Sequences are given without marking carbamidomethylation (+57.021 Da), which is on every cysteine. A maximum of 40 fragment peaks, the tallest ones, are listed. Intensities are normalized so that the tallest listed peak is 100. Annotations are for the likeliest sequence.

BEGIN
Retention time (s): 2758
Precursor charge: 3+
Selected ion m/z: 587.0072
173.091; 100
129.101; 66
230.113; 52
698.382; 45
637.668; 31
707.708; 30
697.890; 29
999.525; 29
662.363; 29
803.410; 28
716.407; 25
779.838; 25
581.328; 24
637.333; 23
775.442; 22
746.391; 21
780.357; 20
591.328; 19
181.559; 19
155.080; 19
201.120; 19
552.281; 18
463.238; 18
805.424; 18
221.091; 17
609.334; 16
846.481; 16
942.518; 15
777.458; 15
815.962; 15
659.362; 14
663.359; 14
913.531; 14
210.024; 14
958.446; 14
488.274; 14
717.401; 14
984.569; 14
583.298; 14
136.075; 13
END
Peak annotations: 463.24 y5 | 591.33 y6 | 662.36 y7 | 775.44 y8 | 846.48 y9 | 659.36 y13(2+) | 815.96 y16(2+) | 913.53 b8 | 984.57 b9 | 581.33 precursor-17(3+)
Best hit: KSILLTEQALAKAGKGM [probable]
Mods: none
Chemical formula: C77H139N21O23S
Intensity explained: 19%
Cleavages seen: 7 of 16
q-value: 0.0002
Protein: Extracellular glycoprotein lacritin (LACRT, Q9GZZ8)
Location: 90-106

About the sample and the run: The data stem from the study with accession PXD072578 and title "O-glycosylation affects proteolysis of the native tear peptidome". Organism of origin: Homo sapiens. Peptides analyzed as is, no protease digest. MS2 spectra: HCD, acquired on Orbitrap Eclipse.